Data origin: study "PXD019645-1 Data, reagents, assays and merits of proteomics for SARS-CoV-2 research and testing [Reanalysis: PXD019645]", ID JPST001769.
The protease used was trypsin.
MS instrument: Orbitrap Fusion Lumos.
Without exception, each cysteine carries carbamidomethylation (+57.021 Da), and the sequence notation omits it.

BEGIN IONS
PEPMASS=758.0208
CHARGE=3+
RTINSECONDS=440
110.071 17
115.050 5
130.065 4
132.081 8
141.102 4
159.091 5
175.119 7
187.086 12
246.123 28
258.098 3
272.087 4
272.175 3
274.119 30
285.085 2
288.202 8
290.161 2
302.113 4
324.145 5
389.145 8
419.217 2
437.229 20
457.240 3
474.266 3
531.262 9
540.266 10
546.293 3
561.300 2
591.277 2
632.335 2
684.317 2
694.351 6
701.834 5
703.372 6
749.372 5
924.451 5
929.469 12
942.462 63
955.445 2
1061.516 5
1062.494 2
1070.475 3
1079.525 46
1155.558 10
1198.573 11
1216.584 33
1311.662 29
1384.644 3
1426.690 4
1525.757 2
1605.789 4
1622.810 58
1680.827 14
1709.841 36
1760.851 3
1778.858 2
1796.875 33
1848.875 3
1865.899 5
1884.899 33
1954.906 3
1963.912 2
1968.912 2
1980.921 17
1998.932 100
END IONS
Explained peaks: 175.119: y1 | 474.266: y4 | 561.300: y5 | 632.335: y6 | 703.372: y7 | 929.469: y9 | 1155.558: y11 | 1311.662: y12 | 1426.690: y13 | 1525.757: y14 | 1622.810: y15 | 1709.841: y16 | 1796.875: y17 | 942.462: y18++ | 1998.932: y19 | 274.119: b2 | 389.145: b3 | 457.240: y4-NH3 | 1605.789: y15-NH3 | 1778.858: y17-H2O | 1865.899: y18-H2O | 1980.921: y19-H2O | 246.123: a2 | 302.113: internal WD | 694.351: internal PVDRPE | 159.091: Imm-W
Best candidate: SWDSSSPVDRPEPEAASPTTR
Confidence in the match: almost certain, 99%
Mass error: +0.1 ppm
Explained intensity: 61%
Order not fixed by the main ion series: S1-W2, P11-E12, P13-E14, P18-T20